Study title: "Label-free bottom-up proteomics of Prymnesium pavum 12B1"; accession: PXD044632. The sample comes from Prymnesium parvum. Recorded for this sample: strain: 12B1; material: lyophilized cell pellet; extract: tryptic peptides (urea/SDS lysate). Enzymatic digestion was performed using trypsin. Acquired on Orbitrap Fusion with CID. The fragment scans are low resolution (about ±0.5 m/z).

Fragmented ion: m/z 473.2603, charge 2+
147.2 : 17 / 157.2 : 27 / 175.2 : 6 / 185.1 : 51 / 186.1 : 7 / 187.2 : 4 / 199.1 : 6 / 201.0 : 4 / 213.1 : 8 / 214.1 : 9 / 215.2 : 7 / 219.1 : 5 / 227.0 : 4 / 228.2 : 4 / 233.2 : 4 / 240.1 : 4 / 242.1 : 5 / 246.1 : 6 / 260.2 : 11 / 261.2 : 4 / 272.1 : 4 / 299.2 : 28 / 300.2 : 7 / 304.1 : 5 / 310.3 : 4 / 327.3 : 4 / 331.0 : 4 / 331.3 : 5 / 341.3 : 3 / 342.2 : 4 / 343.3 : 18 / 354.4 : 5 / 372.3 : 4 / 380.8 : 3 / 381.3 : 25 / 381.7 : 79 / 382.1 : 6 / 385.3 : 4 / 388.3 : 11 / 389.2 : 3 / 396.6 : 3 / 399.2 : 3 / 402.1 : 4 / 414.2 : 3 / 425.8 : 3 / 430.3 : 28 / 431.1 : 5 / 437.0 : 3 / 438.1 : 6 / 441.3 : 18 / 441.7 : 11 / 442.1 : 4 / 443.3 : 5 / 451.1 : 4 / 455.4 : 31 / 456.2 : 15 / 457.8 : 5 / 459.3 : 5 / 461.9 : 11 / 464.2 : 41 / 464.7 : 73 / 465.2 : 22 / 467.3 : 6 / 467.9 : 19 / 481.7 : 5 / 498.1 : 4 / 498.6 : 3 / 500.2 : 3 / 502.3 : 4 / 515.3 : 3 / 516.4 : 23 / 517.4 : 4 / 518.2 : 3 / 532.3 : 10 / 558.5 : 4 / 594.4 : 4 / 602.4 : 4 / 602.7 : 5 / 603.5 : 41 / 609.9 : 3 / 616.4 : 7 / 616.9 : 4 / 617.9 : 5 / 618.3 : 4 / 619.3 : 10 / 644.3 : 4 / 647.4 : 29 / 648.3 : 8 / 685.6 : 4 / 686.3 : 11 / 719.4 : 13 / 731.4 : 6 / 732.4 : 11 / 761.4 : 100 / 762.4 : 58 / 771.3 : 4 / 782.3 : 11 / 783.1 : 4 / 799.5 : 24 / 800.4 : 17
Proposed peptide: ALNMQQIK, confident
Molecular formula: C40H72N12O12S | Calculated monoisotopic mass: 944.5113 Da | Matched intensity: 50% | Cleavages seen: 6 of 7 | Protein match: 5'-nucleotidase (AB1Y20_014542, A0AB34IDD7) | Position in protein: 90-97 | Organism: Prymnesium parvum | Neutral mass: 944.506 Da | Order not shown by the fragments: A1-L2
Ion assignments: 147.2 (y1); 260.2 (y2); 388.3 (y3); 516.4 (y4); 647.4 (y5); 761.4 (y6); 381.7 (y6^2+); 185.1 (b2); 299.2 (b3); 430.3 (b4); 686.3 (b6); 799.5 (b7); 782.3 (b7-NH3); 157.2 (a2); 464.7 (parent-H2O^2+); 389.2 (y3 M+1); 431.1 (b4 M+1); 517.4 (y4 M+1); 648.3 (y5 M+1); 762.4 (y6 M+1)